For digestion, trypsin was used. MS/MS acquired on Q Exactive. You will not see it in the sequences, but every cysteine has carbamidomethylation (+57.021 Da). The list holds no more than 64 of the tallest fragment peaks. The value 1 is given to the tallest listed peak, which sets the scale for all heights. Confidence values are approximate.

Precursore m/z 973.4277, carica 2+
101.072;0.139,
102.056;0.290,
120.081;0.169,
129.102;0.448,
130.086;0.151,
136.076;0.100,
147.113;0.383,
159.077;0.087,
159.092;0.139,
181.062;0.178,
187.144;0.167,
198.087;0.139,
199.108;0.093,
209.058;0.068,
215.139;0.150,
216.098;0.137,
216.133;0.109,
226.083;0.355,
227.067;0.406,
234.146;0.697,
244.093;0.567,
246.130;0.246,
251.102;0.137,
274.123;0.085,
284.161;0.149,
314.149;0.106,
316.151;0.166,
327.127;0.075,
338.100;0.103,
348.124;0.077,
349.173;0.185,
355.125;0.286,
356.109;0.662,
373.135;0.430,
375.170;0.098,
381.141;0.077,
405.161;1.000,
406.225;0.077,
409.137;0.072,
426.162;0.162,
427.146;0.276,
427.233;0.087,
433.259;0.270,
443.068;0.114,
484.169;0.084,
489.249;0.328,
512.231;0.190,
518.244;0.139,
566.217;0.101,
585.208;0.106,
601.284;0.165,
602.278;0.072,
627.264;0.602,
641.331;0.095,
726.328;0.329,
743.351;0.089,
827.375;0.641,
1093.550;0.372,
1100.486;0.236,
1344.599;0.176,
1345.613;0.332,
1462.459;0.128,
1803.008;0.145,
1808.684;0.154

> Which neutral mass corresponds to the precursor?
By the relation M = (m/z − 1.00728) × 2, M is 1944.841 Da.

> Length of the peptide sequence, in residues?
17 residues.

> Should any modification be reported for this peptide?
No modifications to list.

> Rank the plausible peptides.
1. QDEAGTPFCITVDYDSK (confidence 99%)

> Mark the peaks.
  405.161 int PFC
  234.146 y2
  356.109 b3-NH3
  827.375 y7
  627.264 y5
  244.093 b2
  129.102 y1-H2O
  373.135 b3
  227.067 b2-NH3
  147.113 y1
  226.083 b2-H2O
  726.328 y6
  102.056 Imm-E
  355.125 b3-H2O
  427.146 b4-NH3
  1100.486 y9
  512.231 y4
  349.173 y3
  1344.599 y11
  120.081 Imm-F
  187.144 int IT-CO
  316.151 int TVD
  426.162 b4-H2O
  130.086 y1-NH3
  215.139 int IT
  101.072 a1
  518.244 int PFCI
  216.098 a2
  216.133 y2-H2O
  585.208 b6-NH3
  136.076 Imm-Y
  375.170 int CIT
  199.108 int TP
  159.077 int GT
  274.123 int CI
  484.169 b5-NH3

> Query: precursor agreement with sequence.
From the calculated m/z, 973.4278, an error of -0.1 ppm follows.

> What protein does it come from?
Glycine--tRNA ligase (glyQS, A0A0B7GZ58, Treponema phagedenis), residues 399 to 415; it is shared, with other genes numbering 1.

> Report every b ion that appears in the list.
b2 and b3.